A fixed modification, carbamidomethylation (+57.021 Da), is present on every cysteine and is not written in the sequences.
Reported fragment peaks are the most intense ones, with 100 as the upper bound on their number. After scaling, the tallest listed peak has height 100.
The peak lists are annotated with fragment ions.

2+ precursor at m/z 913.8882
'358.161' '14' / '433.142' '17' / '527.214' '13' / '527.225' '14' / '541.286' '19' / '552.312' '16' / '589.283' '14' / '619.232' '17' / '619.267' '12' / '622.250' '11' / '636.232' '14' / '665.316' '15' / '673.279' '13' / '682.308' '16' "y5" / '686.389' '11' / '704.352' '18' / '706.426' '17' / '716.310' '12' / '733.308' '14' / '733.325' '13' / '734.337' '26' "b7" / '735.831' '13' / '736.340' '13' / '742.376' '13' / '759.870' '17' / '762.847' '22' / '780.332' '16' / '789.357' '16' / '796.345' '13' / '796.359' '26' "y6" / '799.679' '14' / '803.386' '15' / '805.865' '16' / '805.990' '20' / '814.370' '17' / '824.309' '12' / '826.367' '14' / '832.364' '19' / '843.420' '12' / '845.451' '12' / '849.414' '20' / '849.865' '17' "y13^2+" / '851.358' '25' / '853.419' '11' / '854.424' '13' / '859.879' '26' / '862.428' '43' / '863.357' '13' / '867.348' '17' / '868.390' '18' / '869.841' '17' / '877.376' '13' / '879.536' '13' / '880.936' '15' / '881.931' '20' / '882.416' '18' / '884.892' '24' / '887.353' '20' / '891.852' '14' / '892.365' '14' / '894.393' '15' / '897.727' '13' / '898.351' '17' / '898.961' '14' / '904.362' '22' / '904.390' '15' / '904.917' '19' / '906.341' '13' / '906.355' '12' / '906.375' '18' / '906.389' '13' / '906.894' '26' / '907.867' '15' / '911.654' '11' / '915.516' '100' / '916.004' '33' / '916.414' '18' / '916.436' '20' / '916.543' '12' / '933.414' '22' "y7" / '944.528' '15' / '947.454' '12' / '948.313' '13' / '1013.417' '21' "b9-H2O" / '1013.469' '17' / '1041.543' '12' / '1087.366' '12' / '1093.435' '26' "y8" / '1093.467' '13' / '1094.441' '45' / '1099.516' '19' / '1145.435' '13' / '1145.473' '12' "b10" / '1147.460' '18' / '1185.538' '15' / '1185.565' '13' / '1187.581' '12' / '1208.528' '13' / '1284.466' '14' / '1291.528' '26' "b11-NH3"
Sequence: GASFEELCHNYTQDR
Confidence: fairly high, 90%
Elemental formula: C76H111N23O28S; Error: -3.9 ppm; Share of listed intensity explained: 11%; Bonds covered: 5 of 14; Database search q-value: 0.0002; Taxon: Homo sapiens; Observed mass: 1825.762 Da; Residues the ladder does not order: G1-A2, S3-L7, Y11-R15

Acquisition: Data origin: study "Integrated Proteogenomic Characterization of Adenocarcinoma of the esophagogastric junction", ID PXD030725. Source species: Homo sapiens. The proteins underwent trypsin digestion. The experiment used autoflex as its mass spectrometer.